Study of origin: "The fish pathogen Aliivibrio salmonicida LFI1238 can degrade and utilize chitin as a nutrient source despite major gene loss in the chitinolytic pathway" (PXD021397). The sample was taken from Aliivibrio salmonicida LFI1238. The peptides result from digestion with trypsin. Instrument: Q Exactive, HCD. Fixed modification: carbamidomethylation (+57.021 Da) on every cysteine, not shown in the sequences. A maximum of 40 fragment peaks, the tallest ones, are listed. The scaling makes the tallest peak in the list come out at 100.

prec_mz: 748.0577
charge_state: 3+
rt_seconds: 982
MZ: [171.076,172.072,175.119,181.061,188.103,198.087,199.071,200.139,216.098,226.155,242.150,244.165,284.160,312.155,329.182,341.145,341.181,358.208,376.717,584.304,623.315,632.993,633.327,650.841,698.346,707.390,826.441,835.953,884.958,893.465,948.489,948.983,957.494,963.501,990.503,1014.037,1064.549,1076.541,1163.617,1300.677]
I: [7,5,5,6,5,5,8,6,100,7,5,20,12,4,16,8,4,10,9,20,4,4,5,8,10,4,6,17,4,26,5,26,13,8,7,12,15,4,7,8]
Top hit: TNIQDGSILHVTHKNPENPK
ID confidence: very high, 99%
Mods: none; Precursor mass error: +0.5 ppm; Explained intensity: 84%; Bond coverage: 14 of 19; Source protein: Transferase (VSAL_I0085, B6EP31); Protein positions: 58-77; Measured neutral mass: 2241.151 Da
Fragment annotation: 188.103 is a2, 198.087 is b2-H2O, 199.071 is b2-NH3, 216.098 is b2, 226.155 is y2-H2O, 242.150 is IQ internal, 244.165 is y2, 312.155 is b3-NH3, 329.182 is b3, 341.145 is NPE internal, 341.181 is y3-NH3, 358.208 is y3, 584.304 is y5, 650.841 is y11(2+), 698.346 is y6, 707.390 is y12(2+), 826.441 is y7, 835.953 is y15(2+), 884.958 is y16-NH3(2+), 893.465 is y16(2+), 948.489 is y17-H2O(2+), 948.983 is y17-NH3(2+), 957.494 is y17(2+), 963.501 is y8, 1014.037 is y18(2+), 1064.549 is y9, 1163.617 is y10, 1300.677 is y11